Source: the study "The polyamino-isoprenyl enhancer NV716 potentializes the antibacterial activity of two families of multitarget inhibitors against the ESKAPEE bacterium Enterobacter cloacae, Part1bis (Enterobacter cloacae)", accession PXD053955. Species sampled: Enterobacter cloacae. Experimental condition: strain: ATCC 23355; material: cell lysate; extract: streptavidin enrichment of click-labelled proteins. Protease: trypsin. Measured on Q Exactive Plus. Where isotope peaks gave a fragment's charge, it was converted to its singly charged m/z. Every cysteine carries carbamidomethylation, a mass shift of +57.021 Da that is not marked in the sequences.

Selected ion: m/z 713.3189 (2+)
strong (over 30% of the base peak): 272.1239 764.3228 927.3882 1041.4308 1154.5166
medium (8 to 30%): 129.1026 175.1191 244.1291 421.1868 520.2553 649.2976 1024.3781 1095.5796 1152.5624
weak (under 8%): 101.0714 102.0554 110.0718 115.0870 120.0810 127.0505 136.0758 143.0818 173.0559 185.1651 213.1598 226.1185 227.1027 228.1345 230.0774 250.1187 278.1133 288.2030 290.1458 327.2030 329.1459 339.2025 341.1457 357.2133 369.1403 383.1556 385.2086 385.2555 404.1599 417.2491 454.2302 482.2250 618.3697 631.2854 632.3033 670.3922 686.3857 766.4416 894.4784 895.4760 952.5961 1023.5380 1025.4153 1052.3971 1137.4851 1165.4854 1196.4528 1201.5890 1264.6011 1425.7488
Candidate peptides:
* GDVLNYDEVMDR (99%)
Theoretical neutral mass: 1424.6242 Da
Error: -0.7 ppm
Intensity explained: 73%
Bonds covered: 10 of 11
Observed mass: 1424.623 Da
Peak assignments: 102.06 imm(E), 136.08 imm(Y), 173.06 b2, 175.12 y1, 185.17 int. VL-CO, 213.16 int. VL, 228.13 int. LN, 244.13 a3, 250.12 int. NY-CO, 272.12 b3, 278.11 int. NY, 290.15 y2, 327.20 int. VLN, 357.21 a4, 385.21 b4, 404.16 y3-NH3, 421.19 y3, 482.23 b5-NH3, 520.26 y4, 631.29 y5-H2O, 649.30 y5, 764.32 y6, 927.39 y7, 1041.43 y8, 1137.49 y9-NH3, 1154.52 y9